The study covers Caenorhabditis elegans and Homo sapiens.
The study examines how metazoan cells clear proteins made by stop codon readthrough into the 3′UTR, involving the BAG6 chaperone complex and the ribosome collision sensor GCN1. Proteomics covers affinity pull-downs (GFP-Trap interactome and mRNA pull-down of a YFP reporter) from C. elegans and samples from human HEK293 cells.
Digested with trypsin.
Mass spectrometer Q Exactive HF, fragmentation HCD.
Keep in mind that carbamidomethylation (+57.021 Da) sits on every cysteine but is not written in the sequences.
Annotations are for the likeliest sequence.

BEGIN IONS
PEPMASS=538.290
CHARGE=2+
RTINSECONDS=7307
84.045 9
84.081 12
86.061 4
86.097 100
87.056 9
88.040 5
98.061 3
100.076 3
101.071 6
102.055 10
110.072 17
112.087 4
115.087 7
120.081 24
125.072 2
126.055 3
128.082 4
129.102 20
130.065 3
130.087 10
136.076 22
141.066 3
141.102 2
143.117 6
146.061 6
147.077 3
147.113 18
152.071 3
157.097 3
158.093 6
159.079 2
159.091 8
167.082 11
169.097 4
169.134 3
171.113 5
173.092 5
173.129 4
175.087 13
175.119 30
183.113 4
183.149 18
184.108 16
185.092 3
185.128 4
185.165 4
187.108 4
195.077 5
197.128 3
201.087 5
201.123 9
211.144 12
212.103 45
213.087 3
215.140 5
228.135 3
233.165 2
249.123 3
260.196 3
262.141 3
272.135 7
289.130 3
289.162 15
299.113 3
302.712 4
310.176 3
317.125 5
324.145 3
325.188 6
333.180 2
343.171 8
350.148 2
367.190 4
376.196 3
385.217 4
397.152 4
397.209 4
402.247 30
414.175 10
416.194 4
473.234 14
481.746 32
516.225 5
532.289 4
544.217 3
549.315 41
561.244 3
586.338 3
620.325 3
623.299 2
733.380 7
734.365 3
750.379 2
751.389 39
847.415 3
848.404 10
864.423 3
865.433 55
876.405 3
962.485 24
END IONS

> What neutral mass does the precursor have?
1074.565 Da [(m/z − 1.00728) × 2].

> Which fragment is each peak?
y(1) 175.119; y(2) 289.162; y(3) 402.247; y(4) 549.315; y(5) 751.389; y(5)^2 376.196; y(6) 865.433; y(7) 962.485; y(7)^2 481.746; b(2) 211.144; b(3) 325.188; y(1)-17 158.093; y(2)-17 272.135; y(3)-17 385.217; y(4)-17 532.289; y(5)-17 734.365; y(6)-17 848.404; y(7)-17^2 473.234; a(2) 183.149; internal PN-28 184.108; internal PN 212.103; internal LN 228.135; internal NW[+15.9949]-28 289.130; internal NW[+15.9949] 317.125; internal W[+15.9949]F 350.148; internal PNW[+15.9949] 414.175; internal PNW[+15.9949]F 561.244; Imm-L/I 86.097; Imm-N 87.056; Imm-R-17 112.087; Imm-F 120.081; Imm-W 159.091

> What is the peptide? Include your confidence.
1) IPNW[+15.9949]FLNR (prob. 0.90)

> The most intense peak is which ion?
The ion Imm-L/I accounts for m/z 86.097: the immonium ion of leucine or isoleucine.

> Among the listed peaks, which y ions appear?
y1, y2, y3, y4, y5, y6 and y7.